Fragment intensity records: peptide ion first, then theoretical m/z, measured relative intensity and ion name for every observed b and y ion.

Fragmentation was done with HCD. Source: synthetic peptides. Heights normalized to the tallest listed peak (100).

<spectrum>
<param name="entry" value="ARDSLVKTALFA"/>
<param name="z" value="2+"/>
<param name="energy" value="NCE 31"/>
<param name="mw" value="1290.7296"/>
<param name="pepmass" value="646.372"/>
<peak_mz>228.146 237.123 343.172 350.207 385.730 421.245 430.204 436.253 471.772 528.314 543.289 601.848 610.854 642.357 650.387 749.456 770.452 871.500 942.537 1055.621 1064.599</peak_mz>
<relInt>4 32 5 5 3 5 2 11 27 28 17 25 8 100 8 1 37 6 13 12 2</relInt>
<annotation>"b2" "y2" "b3" "y3" "b7^2" "y4" "b4" "b8^2" "b9^2" "b10^2" "b5" "b11^2" "y11^2" "b6" "y6" "y7" "b7" "b8" "b9" "b10" "y10"</annotation>
</spectrum>

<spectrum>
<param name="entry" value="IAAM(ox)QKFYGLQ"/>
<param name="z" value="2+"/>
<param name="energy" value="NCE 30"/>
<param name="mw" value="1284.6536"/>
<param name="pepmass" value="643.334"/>
<peak_mz>147.076 185.128 256.166 260.160 317.182 403.201 480.245 513.758 515.755 531.260 551.273 586.792 627.314 659.354 755.409 806.423 883.467 969.486 1026.508 1030.503 1101.540 1139.592 1172.577</peak_mz>
<relInt>100 28 10 18 6 5 4 3 3 4 5 2 2 3 8 6 8 7 18 6 9 11 6</relInt>
<annotation>"y1" "b2" "b3" "y2" "y3" "b4" "y4" "b9^2" "y8^2" "b5" "y9^2" "y10^2" "y5" "b6" "y6" "b7" "y7" "b8" "b9" "y8" "y9" "b10" "y10"</annotation>
</spectrum>

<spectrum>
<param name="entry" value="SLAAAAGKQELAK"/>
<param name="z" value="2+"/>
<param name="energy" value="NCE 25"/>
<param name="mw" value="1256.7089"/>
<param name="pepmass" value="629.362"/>
<peak_mz>201.123 272.160 493.785 529.304 773.452 844.489 915.526</peak_mz>
<relInt>25 50 50 100 50 50 25</relInt>
<annotation>"b2" "b3" "y10^2" "y11^2" "y7" "y8" "y9"</annotation>
</spectrum>

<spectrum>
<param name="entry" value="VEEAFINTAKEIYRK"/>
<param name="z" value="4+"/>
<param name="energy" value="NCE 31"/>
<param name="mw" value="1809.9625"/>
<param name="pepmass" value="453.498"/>
<peak_mz>147.113 229.118 290.184 303.214 358.161 418.753 429.198 454.272 461.598 466.277 485.277 504.795 561.817 571.305 576.266 618.359 691.893 708.404 727.412 836.499 907.536 1008.584 1122.627</peak_mz>
<relInt>29 37 3 5 11 13 16 29 8 16 5 32 100 3 8 63 32 26 18 13 8 3 3</relInt>
<annotation>"y1" "b2" "y4^2" "y2" "b3" "y6^2" "b4" "y7^2" "y11^3" "y3" "y12^3" "y8^2" "y9^2" "y14^3" "b5" "y10^2" "y11^2" "y5" "y12^2" "y6" "y7" "y8" "y9"</annotation>
</spectrum>